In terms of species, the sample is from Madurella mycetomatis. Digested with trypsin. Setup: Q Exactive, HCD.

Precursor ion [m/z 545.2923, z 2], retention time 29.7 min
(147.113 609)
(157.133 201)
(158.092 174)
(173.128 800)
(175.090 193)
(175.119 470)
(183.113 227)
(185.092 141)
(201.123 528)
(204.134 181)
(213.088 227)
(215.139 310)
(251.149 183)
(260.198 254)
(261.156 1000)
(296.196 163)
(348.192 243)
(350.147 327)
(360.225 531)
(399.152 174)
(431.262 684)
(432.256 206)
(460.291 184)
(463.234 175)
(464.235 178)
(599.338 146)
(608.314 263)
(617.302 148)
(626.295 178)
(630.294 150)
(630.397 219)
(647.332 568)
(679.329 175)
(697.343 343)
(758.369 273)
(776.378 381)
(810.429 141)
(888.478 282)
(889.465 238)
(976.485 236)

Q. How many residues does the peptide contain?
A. 11 residues.

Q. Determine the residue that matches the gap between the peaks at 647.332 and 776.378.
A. The match is glutamate (E): gap 129.046, residue mass 129.043.

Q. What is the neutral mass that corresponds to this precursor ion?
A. Using (m/z − 1.00728) × 2, the mass is 1088.570 Da.

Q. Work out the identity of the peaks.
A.
147.113: y1 +K
204.134: y2 +G
261.156: y3 +G
360.225: y4 +V
431.262: y5 +A
647.332: y7 +TN[Deamidated]
776.378: y8 +E
889.465: y9 +L
976.485: y10 +S
201.123: b2 +LS
758.369: y8-H2O
183.113: b2-H2O
296.196: b3-H2O
173.128: a2

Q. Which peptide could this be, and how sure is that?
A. LSLETN[Deamidated]AVGGK
Match confidence: 98%

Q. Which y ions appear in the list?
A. y1, y2, y3, y4, y5, y7, y8, y9 and y10.